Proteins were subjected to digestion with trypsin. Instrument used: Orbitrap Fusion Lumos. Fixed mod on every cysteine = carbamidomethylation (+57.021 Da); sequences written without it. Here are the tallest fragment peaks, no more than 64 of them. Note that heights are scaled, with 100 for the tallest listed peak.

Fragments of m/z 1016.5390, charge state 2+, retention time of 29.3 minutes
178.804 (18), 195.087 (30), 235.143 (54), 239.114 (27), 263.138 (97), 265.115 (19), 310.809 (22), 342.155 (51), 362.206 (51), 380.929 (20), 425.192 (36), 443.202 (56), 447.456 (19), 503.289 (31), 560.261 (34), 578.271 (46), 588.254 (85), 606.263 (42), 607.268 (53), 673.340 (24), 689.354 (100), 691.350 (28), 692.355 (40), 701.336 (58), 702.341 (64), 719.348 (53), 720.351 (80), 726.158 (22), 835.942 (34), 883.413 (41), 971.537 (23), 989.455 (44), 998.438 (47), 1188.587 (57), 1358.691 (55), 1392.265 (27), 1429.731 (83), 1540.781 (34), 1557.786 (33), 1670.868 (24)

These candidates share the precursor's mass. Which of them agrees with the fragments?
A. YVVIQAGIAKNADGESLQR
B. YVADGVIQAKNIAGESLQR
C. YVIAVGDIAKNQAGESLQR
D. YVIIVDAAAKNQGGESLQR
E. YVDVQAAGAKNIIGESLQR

Answer A: YVVIQAGIAKNADGESLQR.

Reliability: 99%
Identified fragments: y4 = 503.289, y6 = 689.354, y9 = 989.455, y11 = 1188.587, y13 = 1358.691, y14 = 1429.731, y15 = 1557.786, y16 = 1670.868, y16^2 = 835.942, b2 = 263.138, b3 = 362.206, b14-NH3^2 = 692.355, a2 = 235.143